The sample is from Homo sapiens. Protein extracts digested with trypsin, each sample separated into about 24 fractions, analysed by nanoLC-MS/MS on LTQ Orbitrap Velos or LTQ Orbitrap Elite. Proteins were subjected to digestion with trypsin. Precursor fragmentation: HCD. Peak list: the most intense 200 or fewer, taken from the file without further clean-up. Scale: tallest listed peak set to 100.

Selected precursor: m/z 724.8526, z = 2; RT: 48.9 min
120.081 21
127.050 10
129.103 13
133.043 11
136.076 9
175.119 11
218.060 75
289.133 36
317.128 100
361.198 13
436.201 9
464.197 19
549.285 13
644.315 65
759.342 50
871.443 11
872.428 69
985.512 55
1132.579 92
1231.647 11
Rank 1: C(+57.02)GVFLLN(+0.98)GPEWR 0.99
PTMs: carbamidomethylation on C1 and deamidation on N7
Chemical formula: C66H97N17O18S
Mass error: -0.8 ppm
Intensity explained: 92%
Bonds covered: 8 of 11
Annotated peaks: 120.081: imm. F, 133.043: a1, 175.119: y1, 218.060: b2, 289.133: a3, 317.128: b3, 361.198: y2, 436.201: a4, 464.197: b4, 644.315: y5, 759.342: y6, 872.428: y7, 985.512: y8, 1132.579: y9, 1231.647: y10